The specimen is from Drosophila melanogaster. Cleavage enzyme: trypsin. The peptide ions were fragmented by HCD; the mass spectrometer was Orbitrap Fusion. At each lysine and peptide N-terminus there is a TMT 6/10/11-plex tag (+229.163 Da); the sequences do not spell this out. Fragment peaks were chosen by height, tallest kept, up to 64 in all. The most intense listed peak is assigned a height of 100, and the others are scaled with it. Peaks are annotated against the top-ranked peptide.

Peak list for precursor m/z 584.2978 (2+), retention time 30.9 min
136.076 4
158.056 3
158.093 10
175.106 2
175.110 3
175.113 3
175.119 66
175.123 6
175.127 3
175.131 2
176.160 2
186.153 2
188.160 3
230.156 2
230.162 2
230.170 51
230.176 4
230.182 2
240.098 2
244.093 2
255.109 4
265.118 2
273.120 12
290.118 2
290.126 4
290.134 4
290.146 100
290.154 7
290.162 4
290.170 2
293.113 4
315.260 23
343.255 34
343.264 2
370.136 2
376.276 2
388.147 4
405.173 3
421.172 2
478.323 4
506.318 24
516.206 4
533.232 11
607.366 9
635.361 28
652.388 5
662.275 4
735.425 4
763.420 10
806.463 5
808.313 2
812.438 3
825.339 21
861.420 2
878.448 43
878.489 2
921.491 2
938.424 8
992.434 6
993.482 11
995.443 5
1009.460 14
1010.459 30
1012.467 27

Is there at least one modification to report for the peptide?
No modifications to list.

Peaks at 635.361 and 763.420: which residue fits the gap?
For a gap of 128.059, the match is glutamine (Q), with residue mass 128.059.

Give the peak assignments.
175.119 = y1 +R; 290.146 = y2 +D; 405.173 = y3 +D; 533.232 = y4 +Q; 662.275 = y5 +E; 825.339 = y6 +Y; 343.255 = b1 +I; 506.318 = b2 +Y; 635.361 = b3 +E; 763.420 = b4 +Q; 878.448 = b5 +D; 993.482 = b6 +D; 158.093 = y1-NH3; 273.120 = y2-NH3; 388.147 = y3-NH3; 516.206 = y4-NH3; 808.313 = y6-NH3; 861.420 = b5-NH3; 315.260 = a1; 478.323 = a2; 607.366 = a3; 735.425 = a4; 244.093 = int. QD; 265.118 = int. YE-CO; 293.113 = int. YE; 421.172 = int. YEQ; 136.076 = imm Y; 230.170 = intact tag

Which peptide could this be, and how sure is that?
IYEQDDR 0.99

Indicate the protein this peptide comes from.
Moesin/ezrin/radixin homolog 1 (Moe, P46150), residues 228 to 234 (other genes whose proteins hold it: 2).

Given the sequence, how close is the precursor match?
The error is +3.4 ppm, given a calculated m/z of 584.2958.